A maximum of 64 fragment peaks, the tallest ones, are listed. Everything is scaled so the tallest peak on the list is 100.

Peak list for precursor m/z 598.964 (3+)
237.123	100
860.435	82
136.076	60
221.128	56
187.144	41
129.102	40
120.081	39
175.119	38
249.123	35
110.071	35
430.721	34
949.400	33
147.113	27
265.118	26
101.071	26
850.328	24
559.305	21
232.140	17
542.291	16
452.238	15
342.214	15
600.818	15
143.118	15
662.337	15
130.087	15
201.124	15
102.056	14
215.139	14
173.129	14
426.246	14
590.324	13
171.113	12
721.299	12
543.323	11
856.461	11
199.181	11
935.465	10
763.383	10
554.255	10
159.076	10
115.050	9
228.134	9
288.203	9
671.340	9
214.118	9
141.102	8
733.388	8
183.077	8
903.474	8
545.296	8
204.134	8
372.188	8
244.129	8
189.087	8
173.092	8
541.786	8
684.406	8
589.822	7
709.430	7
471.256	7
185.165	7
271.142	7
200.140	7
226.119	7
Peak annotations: y1 (147.113), y6 (662.337), y7 (763.383), y8 (860.435), y8 2+ (430.721), b2 (265.118), y1-H2O (129.102), y1-NH3 (130.087), a2 (237.123), internal EK[GG]V (471.256), internal AEK[GG]V (542.291), immonium E (102.056), immonium Y (136.076)
Matches:
1) TYEAEK[GG]VPTGEELSK, 90%
Formula: C77H123N19O30 | Intensity explained: 37% | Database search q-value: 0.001 | Order not shown by the fragments: T1-Y2, E3-V7, G10-S14

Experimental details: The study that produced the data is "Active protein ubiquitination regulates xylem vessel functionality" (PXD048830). Sample species: Arabidopsis thaliana. Conditions of this sample: material: seedling; treatment: dexamethasone (DEX); dose: 10 uM; time: 6 h; medium: Murashige and Skoog medium; extract: ubiquitin remnant (K-ε-GG) peptide immunoprecipitation. Cleavage enzyme: trypsin. Recorded with HCD fragmentation (instrument: Q Exactive Plus).